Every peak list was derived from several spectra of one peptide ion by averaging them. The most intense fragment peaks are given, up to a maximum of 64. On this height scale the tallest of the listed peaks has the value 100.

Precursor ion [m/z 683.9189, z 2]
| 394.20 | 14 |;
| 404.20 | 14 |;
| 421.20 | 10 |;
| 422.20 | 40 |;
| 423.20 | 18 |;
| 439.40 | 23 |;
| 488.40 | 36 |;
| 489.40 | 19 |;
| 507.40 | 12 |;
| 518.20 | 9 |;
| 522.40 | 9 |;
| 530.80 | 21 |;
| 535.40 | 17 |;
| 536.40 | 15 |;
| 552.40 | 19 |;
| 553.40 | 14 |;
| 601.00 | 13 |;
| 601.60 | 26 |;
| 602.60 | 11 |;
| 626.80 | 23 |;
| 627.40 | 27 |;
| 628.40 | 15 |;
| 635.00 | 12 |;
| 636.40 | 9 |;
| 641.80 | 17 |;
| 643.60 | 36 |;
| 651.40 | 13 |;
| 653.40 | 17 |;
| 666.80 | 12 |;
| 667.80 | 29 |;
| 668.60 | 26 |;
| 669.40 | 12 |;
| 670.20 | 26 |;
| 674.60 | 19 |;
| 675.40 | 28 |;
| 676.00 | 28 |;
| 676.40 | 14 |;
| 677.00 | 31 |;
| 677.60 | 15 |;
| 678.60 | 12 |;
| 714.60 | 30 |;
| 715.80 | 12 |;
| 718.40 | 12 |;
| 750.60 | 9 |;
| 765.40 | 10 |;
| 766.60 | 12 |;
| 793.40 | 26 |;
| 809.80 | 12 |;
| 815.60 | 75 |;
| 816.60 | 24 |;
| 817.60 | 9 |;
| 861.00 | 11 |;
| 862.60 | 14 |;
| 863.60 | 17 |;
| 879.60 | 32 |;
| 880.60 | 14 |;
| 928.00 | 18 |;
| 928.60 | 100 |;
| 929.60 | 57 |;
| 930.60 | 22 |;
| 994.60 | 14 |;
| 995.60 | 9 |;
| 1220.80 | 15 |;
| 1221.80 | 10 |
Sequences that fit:
1. GGPNIITLLDIIK | 0.99
Formula: C63H111N15O18; Monoisotopic mass: 1365.8232 Da; Residues whose order the peaks leave open: G1-I5
Identified fragments:
488.40  y4
601.60  y5
714.60  y6
815.60  y7
928.60  y8
439.40  b5
552.40  b6
653.40  b7
766.60  b8
879.60  b9
994.60  b10
1220.80  b12
421.20  b5-H2O
422.20  b5-NH3
535.40  b6-NH3
636.40  b7-NH3
862.60  b9-NH3
602.60  y5 isotope
816.60  y7 isotope
880.60  b9 isotope
929.60  y8 isotope
995.60  b10 isotope
1221.80  b12 isotope

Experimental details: The biological source of the sample is Danio rerio. How were the ions fragmented? By CID. Fragment tolerance: 0.5 m/z.